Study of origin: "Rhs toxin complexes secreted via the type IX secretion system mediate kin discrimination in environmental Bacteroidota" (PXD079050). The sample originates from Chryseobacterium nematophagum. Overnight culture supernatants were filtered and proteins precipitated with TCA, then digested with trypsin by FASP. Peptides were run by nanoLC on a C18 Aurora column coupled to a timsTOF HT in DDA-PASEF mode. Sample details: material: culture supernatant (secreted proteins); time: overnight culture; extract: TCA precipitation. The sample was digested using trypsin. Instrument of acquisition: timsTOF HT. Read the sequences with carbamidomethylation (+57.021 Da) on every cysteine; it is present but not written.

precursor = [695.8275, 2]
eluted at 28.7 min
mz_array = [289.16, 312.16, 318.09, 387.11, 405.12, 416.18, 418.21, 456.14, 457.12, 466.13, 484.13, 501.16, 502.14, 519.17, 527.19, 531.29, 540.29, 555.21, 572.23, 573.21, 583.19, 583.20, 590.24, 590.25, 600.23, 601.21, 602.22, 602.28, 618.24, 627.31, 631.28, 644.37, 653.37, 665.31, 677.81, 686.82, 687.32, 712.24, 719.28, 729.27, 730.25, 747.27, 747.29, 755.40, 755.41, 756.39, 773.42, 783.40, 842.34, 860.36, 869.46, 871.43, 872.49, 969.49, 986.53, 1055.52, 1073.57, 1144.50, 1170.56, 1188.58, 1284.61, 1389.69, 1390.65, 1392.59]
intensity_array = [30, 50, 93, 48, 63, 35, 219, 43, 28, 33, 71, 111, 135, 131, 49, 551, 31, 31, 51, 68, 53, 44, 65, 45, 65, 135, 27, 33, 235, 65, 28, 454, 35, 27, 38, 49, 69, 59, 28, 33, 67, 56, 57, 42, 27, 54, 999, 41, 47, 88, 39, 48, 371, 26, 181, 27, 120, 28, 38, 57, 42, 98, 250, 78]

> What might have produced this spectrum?
#1 SDDSNVEIIENR	99%

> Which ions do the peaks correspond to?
{"y2": 289.16, "b3": 318.09, "b4-H2O": 387.11, "b4": 405.12, "internal DSNV": 416.18, "y3": 418.21, "b5-H2O": 501.16, "b5-NH3": 502.14, "b5": 519.17, "y4": 531.29, "a6": 590.24, "b6-H2O": 600.23, "b6-NH3": 601.21, "b6": 618.24, "y5": 644.37, "parent-H2O++": 686.82, "parent-NH3++": 687.32, "b7-H2O": 729.27, "b7-NH3": 730.25, "b7": 747.27, "y6-H2O": 755.41, "y6-NH3": 756.39, "y6": 773.42, "b8-H2O": 842.34, "b8": 860.36, "y7": 872.49, "y8-NH3": 969.49, "y8": 986.53, "y9": 1073.57, "y10-H2O": 1170.56, "y10": 1188.58, "parent": 1390.65}

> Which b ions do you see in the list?
b3, b4, b5, b6, b7 and b8.